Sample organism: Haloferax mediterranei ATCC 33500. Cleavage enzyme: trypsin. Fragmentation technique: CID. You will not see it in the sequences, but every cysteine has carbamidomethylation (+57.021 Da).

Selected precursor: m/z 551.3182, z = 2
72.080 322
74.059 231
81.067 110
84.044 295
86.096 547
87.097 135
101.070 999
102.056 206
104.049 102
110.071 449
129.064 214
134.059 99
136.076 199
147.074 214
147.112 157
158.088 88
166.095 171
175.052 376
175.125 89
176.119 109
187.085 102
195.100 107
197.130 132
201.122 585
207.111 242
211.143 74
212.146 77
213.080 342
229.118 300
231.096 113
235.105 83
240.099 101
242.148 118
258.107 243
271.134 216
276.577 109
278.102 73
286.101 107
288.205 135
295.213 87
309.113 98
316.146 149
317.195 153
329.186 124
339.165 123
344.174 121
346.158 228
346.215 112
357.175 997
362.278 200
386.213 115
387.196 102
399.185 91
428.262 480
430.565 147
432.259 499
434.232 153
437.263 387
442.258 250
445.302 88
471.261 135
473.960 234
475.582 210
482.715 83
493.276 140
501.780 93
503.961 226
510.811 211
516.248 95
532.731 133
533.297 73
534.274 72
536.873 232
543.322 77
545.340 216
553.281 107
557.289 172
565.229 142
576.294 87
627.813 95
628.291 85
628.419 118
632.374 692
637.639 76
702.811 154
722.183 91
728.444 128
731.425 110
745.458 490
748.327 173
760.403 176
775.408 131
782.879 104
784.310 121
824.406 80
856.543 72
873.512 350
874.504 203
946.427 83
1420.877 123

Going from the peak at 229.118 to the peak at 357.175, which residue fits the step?
They sit 128.057 apart, and that matches glutamine (Q) (residue mass 128.059).

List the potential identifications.
VEQISISGIR
Confidence: 0.99

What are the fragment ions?
72.080 imm. V, 84.044 imm. E-H2O, 86.096 imm. L/I, 101.070 imm. Q, 102.056 imm. E, 201.122 a2, 229.118 b2, 288.205 y2, 329.186 a3, 339.165 b3-H2O, 357.175 b3, 428.262 y8-H2O++, 432.259 y4, 437.263 y8++, 493.276 y9-NH3++, 501.780 y9++, 545.340 y5, 557.289 b5, 632.374 y6, 728.444 y7-NH3, 745.458 y7, 873.512 y8

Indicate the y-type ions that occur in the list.
y2, y4, y5, y6, y7, y8 and y9.

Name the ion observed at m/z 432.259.
At m/z 432.259: y4, corresponding to the last 4 residues (SGIR), charge 1+.

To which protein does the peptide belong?
Aminotransferase (avtA, I3R555), residues 8 to 17.

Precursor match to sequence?
Calculation gives m/z 551.3168, hence an error of +2.6 ppm.